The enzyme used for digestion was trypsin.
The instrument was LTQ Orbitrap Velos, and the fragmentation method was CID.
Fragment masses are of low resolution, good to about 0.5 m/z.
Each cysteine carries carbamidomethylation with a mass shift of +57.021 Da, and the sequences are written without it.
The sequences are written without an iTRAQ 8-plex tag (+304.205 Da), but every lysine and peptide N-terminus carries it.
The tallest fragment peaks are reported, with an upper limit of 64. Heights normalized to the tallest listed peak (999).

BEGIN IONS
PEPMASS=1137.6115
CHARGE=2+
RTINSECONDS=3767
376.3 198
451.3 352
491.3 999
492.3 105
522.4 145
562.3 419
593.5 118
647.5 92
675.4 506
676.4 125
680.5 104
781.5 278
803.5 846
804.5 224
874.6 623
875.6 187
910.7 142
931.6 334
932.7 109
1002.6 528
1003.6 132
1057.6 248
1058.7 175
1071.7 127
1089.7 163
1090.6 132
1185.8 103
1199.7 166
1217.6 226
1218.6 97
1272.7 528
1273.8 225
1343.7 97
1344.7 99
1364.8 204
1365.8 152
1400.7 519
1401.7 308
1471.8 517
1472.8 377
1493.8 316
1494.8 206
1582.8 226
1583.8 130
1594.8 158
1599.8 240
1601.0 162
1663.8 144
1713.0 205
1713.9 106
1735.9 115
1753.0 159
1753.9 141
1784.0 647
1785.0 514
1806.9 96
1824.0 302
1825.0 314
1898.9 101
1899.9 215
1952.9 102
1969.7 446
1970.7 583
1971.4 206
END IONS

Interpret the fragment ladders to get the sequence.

With a charge of 2+, the precursor at m/z 1137.6115 amounts to 2273.208 Da as a neutral molecule.

Start at 19.018 (water plus a proton) and follow the y series from the C-terminus:
y1 451.3: +432.3 = K(+304.21)
y2 522.4: +71.1 = A
y4 680.5: +158.1 = maybe A + S, or G + T; order not shown
y5 781.5: +101.0 = T
y6 910.7: +129.2 = E
y7 1057.6: +146.9 = F
y8 1185.8: +128.2 = Q
y9 1272.7: +86.9 = S
y10 1343.7: +71.0 = A
y11 1400.7: +57.0 = G
y12 1471.8: +71.1 = A
y13 1599.8: +128.0 = Q
y14 1713.0: +113.2 = L/I
y15 1784.0: +71.0 = A
y16 1898.9: +114.9 = D
Between the last y ion and the whole peptide (MH+): 375.3 = A with the terminal +304.21

b ladder, starting at 1.007 for a proton, read from the N-terminus:
b1 376.3: +375.3 = A with the terminal +304.21
b2 491.3: +115.0 = D
b3 562.3: +71.0 = A
b4 675.4: +113.1 = L/I
b5 803.5: +128.1 = Q
b6 874.6: +71.1 = A
b7 931.6: +57.0 = G
b8 1002.6: +71.0 = A
b9 1089.7: +87.1 = S
b10 1217.6: +127.9 = Q
b11 1364.8: +147.2 = F
b12 1493.8: +129.0 = E
b13 1594.8: +101.0 = T
b15 1753.0: +158.2 = maybe A + S, or G + T; order not shown
b16 1824.0: +71.0 = A
From the end of the b ladder to the whole peptide (MH+, less water): 432.2 = K(+304.21)

That gives ADALQAGASQFET{158.2}AK; these steps do not settle the rest. L stands for leucine or isoleucine, which have the same mass.

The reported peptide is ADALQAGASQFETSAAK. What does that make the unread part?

158.2 Da is SA, whose residues add up to 158.069.
The whole peptide comes to 2273.211 Da, against 2273.208 measured.

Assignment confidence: secure
Peak identities:
b1: 376.3
y1: 451.3
b2: 491.3
b2 isotope: 492.3
y2: 522.4
b3: 562.3
y3 or y8 2+: 593.5
a4: 647.5
b4: 675.4
b4 isotope: 676.4
y4: 680.5
y5: 781.5
b5: 803.5
b5 isotope: 804.5
b6: 874.6
b6 isotope: 875.6
y6: 910.7
b7: 931.6
b7 isotope: 932.7
b8: 1002.6
b8 isotope: 1003.6
y7: 1057.6
y7 isotope: 1058.7
b9: 1089.7
b9 isotope: 1090.6
y8: 1185.8
b10-H2O: 1199.7
b10: 1217.6
b10 isotope: 1218.6
y9: 1272.7
y9 isotope: 1273.8
y10: 1343.7
y10 isotope: 1344.7
b11: 1364.8
b11 isotope: 1365.8
y11: 1400.7
y11 isotope: 1401.7
y12: 1471.8
y12 isotope: 1472.8
b12: 1493.8
b12 isotope: 1494.8
y13-NH3: 1582.8
y13-NH3 isotope: 1583.8
b13: 1594.8
y13: 1599.8
y13 isotope: 1601.0
b14-H2O: 1663.8
y14: 1713.0
y14 isotope: 1713.9
b15-NH3: 1735.9
b15: 1753.0
b15 isotope: 1753.9
y15: 1784.0
y15 isotope: 1785.0
b16-NH3: 1806.9
b16: 1824.0
b16 isotope: 1825.0
y16: 1898.9